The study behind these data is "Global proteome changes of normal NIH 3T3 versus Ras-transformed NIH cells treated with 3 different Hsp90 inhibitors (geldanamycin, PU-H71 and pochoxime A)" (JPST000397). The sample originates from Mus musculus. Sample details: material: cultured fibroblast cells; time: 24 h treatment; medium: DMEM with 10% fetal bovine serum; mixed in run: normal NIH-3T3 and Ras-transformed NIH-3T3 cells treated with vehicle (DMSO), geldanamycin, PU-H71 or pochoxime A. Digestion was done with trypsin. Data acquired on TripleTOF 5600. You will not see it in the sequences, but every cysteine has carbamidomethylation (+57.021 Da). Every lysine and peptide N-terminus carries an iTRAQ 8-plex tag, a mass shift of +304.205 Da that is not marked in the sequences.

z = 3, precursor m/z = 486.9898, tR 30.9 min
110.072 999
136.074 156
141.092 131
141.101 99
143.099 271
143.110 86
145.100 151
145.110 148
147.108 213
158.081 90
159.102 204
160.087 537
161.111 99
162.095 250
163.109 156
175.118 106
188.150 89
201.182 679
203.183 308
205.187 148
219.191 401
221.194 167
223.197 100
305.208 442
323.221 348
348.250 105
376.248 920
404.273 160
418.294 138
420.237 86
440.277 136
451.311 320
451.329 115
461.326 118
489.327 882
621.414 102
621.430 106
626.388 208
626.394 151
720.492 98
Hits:
* ALHLVGLK 98%
Theoretical neutral mass: 1457.9543 Da; Mass error: -4.6 ppm; Precursor neutral mass: 1457.948 Da; Residues whose order the peaks leave open: G6-L7
Peak labels: 110.07 (imm(H)) | 348.25 (a1) | 376.25 (b1) | 451.31 (y1) | 489.33 (b2) | 621.43 (y3) | 626.39 (b3) | 720.49 (y4)